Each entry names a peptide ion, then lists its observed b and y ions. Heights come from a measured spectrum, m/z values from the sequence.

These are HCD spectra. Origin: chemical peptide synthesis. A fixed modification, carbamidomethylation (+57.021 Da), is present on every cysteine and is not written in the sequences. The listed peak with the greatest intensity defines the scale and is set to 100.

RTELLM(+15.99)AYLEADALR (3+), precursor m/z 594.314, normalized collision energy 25
175.119  6 y1; 288.203  3 y2; 307.187  2 b5++; 359.240  10 y3; 380.705  53 b6++
387.199  1 b3; 394.219  11 y7++; 416.223  36 b7++; 474.267  22 y4; 475.751  6 y8++
497.755  22 b8++; 500.283  9 b4; 545.304  49 y5; 554.297  11 b9++; 584.787  4 y10++
613.367  34 b5; 618.818  6 b10++; 654.337  1 b11++; 674.347  100 y6; 760.402  25 b6
787.431  87 y7; 831.439  70 b7; 950.494  18 y8; 994.503  41 b8; 1021.531  15 y9
1107.587  6 b9

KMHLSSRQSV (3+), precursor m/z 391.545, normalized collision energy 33
118.086  12 y1; 199.104  3 b3++; 205.118  7 y2; 260.143  5 b2; 332.175  2 y6++
333.177  2 y3; 397.202  29 b3; 420.729  3 b7++; 457.246  9 y8++; 489.278  5 y4
510.286  2 b4; 522.766  3 y9++; 576.310  38 y5; 663.342  100 y6; 776.426  37 y7
913.485  3 y8

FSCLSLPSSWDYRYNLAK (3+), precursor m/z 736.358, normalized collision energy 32
147.113  14 y1; 218.150  10 y2; 235.108  9 b2; 331.234  3 y3; 395.138  9 b3
445.277  2 y4; 464.256  3 y7++; 508.222  1 b4; 608.340  2 y5; 614.809  2 y9++
658.325  5 y10++; 701.841  6 y11++; 750.367  100 y12++; 764.441  2 y6; 806.910  14 y13++
850.426  24 y14++; 892.423  1 b8; 906.968  10 y15++; 927.505  14 y7; 986.983  4 y16++
1030.499  2 y17++; 1042.532  6 y8; 1228.611  5 y9; 1315.643  5 y10; 1402.675  6 y11
1499.728  19 y12; 1699.844  1 y14